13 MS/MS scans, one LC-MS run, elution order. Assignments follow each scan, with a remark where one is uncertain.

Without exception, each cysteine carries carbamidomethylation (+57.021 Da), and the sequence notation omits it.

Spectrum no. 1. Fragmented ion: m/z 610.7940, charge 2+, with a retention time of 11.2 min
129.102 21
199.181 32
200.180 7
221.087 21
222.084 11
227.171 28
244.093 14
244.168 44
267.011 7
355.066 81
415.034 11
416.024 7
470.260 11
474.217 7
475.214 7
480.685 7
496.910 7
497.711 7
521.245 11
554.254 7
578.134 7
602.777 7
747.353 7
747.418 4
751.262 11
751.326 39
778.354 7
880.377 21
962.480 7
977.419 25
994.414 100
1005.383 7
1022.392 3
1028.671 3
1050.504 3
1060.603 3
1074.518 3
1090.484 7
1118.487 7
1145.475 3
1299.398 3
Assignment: LLNEYNDDPK
Confidence in the match: 0.99
Other possibilities: nothing close
Modified residues: none; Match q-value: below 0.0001
Labelled peaks:
y2 +PK	244.168
y4 +DD	474.217
y6 +YN	751.326
y7 +E	880.377
y8 +N	994.414
y8 2+	497.711
y9 2+ +L	554.254
b4	470.260
b6 +YN	747.353
b8 +DD	977.419
y1-H2O	129.102
y9-NH3	1090.484
a2	199.181
int. NE	244.093

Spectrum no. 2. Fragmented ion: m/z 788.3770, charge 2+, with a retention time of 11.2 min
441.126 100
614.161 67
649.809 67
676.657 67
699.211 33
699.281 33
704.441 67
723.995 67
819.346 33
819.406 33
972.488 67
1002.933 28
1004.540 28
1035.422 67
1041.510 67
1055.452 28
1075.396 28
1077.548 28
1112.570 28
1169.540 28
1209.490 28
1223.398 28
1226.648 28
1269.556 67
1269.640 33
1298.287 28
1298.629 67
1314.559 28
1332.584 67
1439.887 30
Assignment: NYWADKQEPEAPK
Confidence in the match: 0.90
Other possibilities: nothing close
Modified residues: none; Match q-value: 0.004
Labelled peaks:
y9	1041.510
y10 +A	1112.570
y11 +W	1298.629
b11	1332.584
b11-H2O	1314.559

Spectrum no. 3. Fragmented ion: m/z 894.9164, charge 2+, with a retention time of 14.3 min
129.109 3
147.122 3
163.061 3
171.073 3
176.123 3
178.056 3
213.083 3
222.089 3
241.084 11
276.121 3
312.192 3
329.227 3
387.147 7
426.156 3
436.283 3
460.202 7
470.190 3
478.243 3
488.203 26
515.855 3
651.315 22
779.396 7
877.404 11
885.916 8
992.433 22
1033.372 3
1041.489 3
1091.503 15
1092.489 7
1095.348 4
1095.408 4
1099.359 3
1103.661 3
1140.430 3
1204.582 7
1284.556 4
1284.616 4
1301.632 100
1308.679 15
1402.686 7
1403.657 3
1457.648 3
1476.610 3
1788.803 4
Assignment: [Acetyl]-SEQTPLVDNDSSNVNK
Confidence in the match: 0.90
Other possibilities: nothing close
Modified residues: acetylation on the N-terminus; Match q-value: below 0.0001
Labelled peaks:
y8	877.404
y9 +D	992.433
y10 +V	1091.503
y11 +L	1204.582
y12 +P	1301.632
y12 2+	651.315
y13 +T	1402.686
b3 +[Acetyl]-SEQ	387.147
b4 +T	488.203
y12-NH3	1284.616
b2-H2O	241.084
b4-H2O	470.190
b7-H2O	779.396
precursor-H2O 2+	885.916
int. TPL	312.192

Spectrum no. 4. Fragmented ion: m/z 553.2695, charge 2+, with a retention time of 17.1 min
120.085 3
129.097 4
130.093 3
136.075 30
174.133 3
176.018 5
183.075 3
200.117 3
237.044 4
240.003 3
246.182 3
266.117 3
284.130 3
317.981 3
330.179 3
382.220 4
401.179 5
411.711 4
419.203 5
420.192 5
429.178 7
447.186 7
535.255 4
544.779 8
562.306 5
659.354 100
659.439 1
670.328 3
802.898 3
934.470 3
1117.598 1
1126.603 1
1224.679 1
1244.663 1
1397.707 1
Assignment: [Gln->pyro-Glu]-QATYPGVQMK
Confidence in the match: 0.90
Other possibilities: nothing close
Modified residues: cyclisation to pyroglutamate on the N-terminus; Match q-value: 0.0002
Labelled peaks:
y5	562.306
y6 +P	659.354
y6 2+	330.179
y7 2+ +Y	411.711
b2 +[Gln->pyro-Glu]-QA	183.075
b4 +TY	447.186
b3-H2O	266.117
b4-H2O	429.178
Imm-Y	136.075

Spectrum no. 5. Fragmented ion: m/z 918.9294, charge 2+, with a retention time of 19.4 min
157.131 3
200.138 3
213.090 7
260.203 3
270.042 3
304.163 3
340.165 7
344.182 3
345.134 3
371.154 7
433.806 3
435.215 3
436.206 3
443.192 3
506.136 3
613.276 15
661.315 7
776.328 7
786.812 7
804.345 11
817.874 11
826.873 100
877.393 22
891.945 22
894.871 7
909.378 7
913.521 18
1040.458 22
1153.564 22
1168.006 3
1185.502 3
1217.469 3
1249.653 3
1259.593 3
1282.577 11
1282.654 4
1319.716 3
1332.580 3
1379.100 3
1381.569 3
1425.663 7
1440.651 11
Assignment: LAPDGTEIYSEEDIER
Confidence in the match: 0.90
Other possibilities: nothing close
Modified residues: none; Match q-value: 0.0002
Labelled peaks:
y2 +ER	304.163
y5 +EDI	661.315
y7 +SE	877.393
y8 +Y	1040.458
y10 +EI	1282.577
y12 +GT	1440.651
y14 2+ +PD	826.873
y14-H2O 2+	817.874
int. PD	213.090
int. TEI	344.182
int. PDGT	371.154

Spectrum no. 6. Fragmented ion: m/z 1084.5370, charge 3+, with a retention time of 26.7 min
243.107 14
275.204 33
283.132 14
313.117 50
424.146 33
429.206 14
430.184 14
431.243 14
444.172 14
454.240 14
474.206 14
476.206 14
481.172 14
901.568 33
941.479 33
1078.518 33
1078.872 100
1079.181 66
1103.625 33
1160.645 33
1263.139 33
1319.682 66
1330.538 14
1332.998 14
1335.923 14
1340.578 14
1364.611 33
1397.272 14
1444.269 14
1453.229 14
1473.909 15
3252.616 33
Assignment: QGGSEGVLDEASKNELSNEFGTTDVDAIIKK
Confidence in the match: 0.60
Other possibilities: something unlisted, 0.40
Labelled peaks:
y2 +KK	275.204
y10	1103.625
y11 +G	1160.645
b3 +QGG	243.107
b26 2+	1340.578
y27-NH3 2+	1453.229
b4-NH3	313.117
precursor-H2O 3+	1078.518

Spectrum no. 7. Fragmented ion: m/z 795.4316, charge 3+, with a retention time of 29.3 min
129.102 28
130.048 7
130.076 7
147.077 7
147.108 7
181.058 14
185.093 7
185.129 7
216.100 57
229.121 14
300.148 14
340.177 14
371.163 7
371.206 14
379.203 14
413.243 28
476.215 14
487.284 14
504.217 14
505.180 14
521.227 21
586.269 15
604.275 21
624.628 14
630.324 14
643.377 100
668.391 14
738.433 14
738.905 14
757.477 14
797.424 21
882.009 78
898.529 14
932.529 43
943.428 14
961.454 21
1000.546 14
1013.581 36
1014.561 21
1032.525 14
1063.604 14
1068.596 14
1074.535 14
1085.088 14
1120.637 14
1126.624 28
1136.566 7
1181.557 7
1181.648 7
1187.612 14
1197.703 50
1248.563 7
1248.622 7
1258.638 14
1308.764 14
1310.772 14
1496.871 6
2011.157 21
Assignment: TNTGFTPNQIIALDAAIPEAAKK
Confidence in the match: 0.99
Other possibilities: nothing close
Modified residues: none; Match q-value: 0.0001
Labelled peaks:
y6	643.377
y9 +AAI	898.529
y10 +D	1013.581
y11 +L	1126.624
y12 +A	1197.703
y13 +I	1310.772
y17 2+	882.009
y18 2+ +T	932.529
y19 +F	2011.157
y21 2+ +TG	1085.088
b2 +TN	216.100
b5 +TGF	521.227
b9	961.454
b10 +I	1074.535
b11 +I	1187.612
b12 +A	1258.638
y1-H2O	129.102
b5-NH3	504.217
b6-H2O	604.275
b9-H2O	943.428
int. IA	185.129
int. IALD	413.243

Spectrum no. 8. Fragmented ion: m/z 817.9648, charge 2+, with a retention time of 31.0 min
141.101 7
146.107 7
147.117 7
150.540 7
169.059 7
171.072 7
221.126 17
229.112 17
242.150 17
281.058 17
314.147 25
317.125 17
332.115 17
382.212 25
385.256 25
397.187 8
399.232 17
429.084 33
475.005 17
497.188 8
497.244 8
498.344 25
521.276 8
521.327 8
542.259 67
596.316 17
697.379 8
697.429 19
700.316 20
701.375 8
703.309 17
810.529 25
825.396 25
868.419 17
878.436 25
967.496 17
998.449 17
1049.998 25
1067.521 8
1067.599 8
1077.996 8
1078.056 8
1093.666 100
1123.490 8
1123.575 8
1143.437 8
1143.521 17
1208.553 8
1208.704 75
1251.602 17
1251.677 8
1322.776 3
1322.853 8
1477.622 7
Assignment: GAGGALDPSVLAQIPLR
Confidence in the match: 0.90
Other possibilities: nothing close
Modified residues: none; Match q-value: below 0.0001
Labelled peaks:
y3 +PLR	385.256
y4 +I	498.344
y6 +AQ	697.429
y7 +L	810.529
y10 +PSV	1093.666
y11 +D	1208.704
b5	314.147
b7 +LD	542.259
b10 +PSV	825.396
int. QI	242.150

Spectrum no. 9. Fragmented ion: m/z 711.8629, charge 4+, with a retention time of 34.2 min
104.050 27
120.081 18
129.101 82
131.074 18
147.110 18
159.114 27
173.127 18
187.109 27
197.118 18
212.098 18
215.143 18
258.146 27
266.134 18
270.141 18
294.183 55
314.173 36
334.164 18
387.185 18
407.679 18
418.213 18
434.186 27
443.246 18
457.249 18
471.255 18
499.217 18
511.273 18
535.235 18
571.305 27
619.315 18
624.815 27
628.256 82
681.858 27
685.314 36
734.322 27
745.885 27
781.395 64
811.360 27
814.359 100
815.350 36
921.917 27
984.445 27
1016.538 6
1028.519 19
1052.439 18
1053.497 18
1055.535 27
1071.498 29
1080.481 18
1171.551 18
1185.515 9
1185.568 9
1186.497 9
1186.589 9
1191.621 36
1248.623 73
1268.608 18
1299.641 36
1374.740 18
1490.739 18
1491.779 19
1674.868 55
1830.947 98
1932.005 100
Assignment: VSPTDQGEVTGVLAELGYTKENVYKF
Confidence in the match: 0.99
Other possibilities: nothing close
Modified residues: none; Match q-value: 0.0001
Labelled peaks:
y2 +KF	294.183
y3 +Y	457.249
y9	1191.621
y10 +G	1248.623
y10 2+	624.815
y12 +EL	1490.739
y12 2+	745.885
y13 2+ +A	781.395
y14 +L	1674.868
y16 +GV	1830.947
y17 +T	1932.005
b2 +VS	187.109
b7	685.314
b8 +E	814.359
b11 +VTG	1071.498
b11-H2O	1053.497
a2	159.114
int. KE	258.146
int. LAE	314.173
int. GEVT	387.185
int. KENV	471.255
int. PTDQG	499.217
int. PTDQGE	628.256
Imm-F	120.081

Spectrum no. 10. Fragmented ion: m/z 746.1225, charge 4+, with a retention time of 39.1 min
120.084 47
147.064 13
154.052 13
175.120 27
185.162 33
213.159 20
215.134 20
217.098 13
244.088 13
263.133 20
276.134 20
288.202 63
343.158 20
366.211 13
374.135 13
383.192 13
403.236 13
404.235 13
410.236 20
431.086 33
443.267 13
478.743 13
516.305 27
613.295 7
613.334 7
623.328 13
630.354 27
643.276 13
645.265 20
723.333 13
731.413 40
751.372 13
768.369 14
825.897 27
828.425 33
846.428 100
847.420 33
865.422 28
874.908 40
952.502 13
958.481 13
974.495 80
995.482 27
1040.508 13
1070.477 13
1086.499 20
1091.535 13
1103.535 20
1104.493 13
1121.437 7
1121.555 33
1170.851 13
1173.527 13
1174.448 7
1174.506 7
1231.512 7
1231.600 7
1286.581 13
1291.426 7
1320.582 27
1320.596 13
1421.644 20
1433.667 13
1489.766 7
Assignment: VLNTFSDNLVHYTQDIFQDTNIDLR
Confidence in the match: 0.90
Other possibilities: nothing close
Modified residues: none; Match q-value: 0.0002
Labelled peaks:
y1 +R	175.120
y2 +L	288.202
y3 +D	403.236
y4 +I	516.305
y5 +N	630.354
y6 +T	731.413
y6 2+	366.211
y7 +D	846.428
y8 +Q	974.495
y9 +F	1121.555
b2 +VL	213.159
y5-NH3	613.334
y7-H2O	828.425
y8-H2O 2+	478.743
y9-H2O	1103.535
b4-H2O	410.236
b15-H2O 2+	865.422
b17-H2O 2+	995.482
a2	185.162
int. FQ	276.134
int. DNL	343.158

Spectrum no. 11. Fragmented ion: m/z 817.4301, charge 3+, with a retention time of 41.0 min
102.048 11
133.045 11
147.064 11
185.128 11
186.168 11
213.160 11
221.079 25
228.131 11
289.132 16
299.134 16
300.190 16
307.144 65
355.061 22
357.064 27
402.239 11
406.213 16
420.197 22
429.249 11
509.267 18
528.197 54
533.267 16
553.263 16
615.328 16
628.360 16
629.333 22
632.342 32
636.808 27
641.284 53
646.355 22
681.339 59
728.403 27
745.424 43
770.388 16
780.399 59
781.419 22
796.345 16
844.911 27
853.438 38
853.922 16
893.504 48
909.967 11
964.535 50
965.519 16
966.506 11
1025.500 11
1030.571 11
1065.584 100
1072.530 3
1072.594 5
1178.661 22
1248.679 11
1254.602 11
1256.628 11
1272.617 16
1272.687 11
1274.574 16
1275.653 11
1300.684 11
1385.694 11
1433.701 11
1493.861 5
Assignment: IVSFNALPDSNNLTALVQFVCK
Confidence in the match: 0.99
Other possibilities: nothing close
Modified residues: only the fixed ones; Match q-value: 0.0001
Labelled peaks:
y2 +CK	307.144
y3 +V	406.213
y5 +QF	681.339
y6 +V	780.399
y7 +L	893.504
y8 +A	964.535
y9 +T	1065.584
y10 +L	1178.661
y15 2+	853.438
y16 2+ +L	909.967
b2 +IV	213.160
b3 +S	300.190
b6 +FNA	632.342
b7 +L	745.424
b12	1272.617
b13 +L	1385.694
y2-H2O	289.132
y11-NH3	1275.653
y15-NH3 2+	844.911
b4-H2O	429.249
b7-NH3	728.403
b12-H2O	1254.602
int. AL	185.128
Imm-C(cam)	133.045

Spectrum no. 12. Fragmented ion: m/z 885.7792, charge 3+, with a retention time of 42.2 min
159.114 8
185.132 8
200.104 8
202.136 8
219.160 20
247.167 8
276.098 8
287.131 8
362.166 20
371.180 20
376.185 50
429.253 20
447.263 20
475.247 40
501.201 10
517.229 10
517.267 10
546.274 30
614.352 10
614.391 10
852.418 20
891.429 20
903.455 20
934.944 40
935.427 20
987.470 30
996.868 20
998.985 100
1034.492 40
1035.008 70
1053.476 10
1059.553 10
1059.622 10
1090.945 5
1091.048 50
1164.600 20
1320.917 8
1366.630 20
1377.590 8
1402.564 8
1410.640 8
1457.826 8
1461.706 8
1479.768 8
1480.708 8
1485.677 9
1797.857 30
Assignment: IDFVIAGAAGNFLSDFNHLSSNAFK
Confidence in the match: 0.90
Other possibilities: nothing close
Modified residues: none; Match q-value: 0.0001
Labelled peaks:
y8	903.455
y10 +FN	1164.600
y12 +SD	1366.630
y16	1797.857
y17 2+ +A	934.944
y19 2+ +GA	998.985
y20 2+ +A	1034.492
y21 2+ +I	1091.048
b3 +IDF	376.185
b4 +V	475.247
y13-H2O	1461.706
int. AGA	200.104

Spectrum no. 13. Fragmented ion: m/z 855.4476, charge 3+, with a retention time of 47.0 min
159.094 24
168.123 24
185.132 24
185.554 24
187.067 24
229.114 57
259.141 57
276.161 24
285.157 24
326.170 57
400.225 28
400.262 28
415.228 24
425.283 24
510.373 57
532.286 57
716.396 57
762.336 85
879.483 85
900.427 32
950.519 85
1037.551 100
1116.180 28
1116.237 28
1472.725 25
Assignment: [Acetyl]-SVPILTIPESAYDVSAYLAAGQTR
Confidence in the match: 0.90
Other possibilities: nothing close
Modified residues: acetylation on the N-terminus; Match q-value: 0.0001
Labelled peaks:
y2 +TR	276.161
y5 +AGQ	532.286
y7 +LA	716.396
y8 +Y	879.483
y9 +A	950.519
y10 +S	1037.551
b2 +[Acetyl]-SV	229.114
b3 +P	326.170
y2-NH3	259.141

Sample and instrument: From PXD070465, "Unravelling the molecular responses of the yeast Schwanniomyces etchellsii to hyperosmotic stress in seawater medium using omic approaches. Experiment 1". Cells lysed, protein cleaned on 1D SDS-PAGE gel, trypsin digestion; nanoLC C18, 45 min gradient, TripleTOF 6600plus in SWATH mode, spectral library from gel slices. The sample: organism: Schwanniomyces etchellsii; strain: CECT 11406; material: yeast cells. The digest was prepared with trypsin. The mass spectrometer was TripleTOF 6600+.